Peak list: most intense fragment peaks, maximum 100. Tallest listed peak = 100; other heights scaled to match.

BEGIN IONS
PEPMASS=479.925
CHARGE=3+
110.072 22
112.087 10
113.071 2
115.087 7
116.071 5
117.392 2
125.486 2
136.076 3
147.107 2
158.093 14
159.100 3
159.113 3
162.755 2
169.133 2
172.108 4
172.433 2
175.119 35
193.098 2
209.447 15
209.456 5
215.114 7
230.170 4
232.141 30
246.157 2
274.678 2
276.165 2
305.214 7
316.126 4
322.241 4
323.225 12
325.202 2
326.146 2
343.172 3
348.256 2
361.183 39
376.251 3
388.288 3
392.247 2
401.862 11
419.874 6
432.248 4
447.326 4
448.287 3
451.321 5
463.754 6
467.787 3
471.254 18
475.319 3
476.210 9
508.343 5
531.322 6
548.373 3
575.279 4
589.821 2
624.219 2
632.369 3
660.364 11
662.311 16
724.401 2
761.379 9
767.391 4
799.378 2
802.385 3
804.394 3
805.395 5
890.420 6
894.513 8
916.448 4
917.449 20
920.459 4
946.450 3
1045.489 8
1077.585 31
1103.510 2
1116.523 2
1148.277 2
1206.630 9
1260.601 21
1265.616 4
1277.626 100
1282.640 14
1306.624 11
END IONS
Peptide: (tmtpro)-SREVSVDEGR
Estimated probability: 99%
Modified residues: a TMTpro tag on the N-terminus
Elemental formula: C52[13C]7H101N17[15N]2O22
Explained intensity: 38%
Bonds covered: 9 of 9
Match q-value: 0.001
Protein match: GTP-binding protein RAD (RRAD, A0A9F2NP73)
Position in protein: 52-61
Taxon: Python bivittatus
Stretches of unproven order: none
Labelled peaks:
| m/z | ion |
|---|---|
| 112.087 | Imm-R-NH3 |
| 158.093 | y1-NH3 |
| 175.119 | y1 |
| 215.114 | y2-NH3 |
| 232.141 | y2 |
| 274.678 | b2 2+ |
| 305.214 | whole tag |
| 343.172 | y3-H2O |
| 361.183 | y3 |
| 392.247 | b1 |
| 432.248 | b5 2+ |
| 476.210 | y4 |
| 531.322 | b2-NH3 |
| 575.279 | y5 |
| 660.364 | b3-NH3 |
| 662.311 | y6 |
| 761.379 | y7 |
| 890.420 | y8 |
| 1077.585 | b7 |
| 1206.630 | b8 |

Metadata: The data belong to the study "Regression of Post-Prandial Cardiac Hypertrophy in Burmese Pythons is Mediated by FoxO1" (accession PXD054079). The sample was prepared from Python bivittatus. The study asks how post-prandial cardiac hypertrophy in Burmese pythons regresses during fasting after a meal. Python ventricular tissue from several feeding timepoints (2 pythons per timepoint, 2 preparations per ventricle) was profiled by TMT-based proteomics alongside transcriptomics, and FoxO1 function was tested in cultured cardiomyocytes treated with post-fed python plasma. Recorded for this sample: material: heart ventricle tissue; mixed: pooled feeding timepoints (TMT multiplex). The digesting enzyme was trypsin. Tandem mass spectra were obtained on Q Exactive HF-X. The peak lists were processed by MaxQuant, which moves fragments of known charge to their 1+ m/z.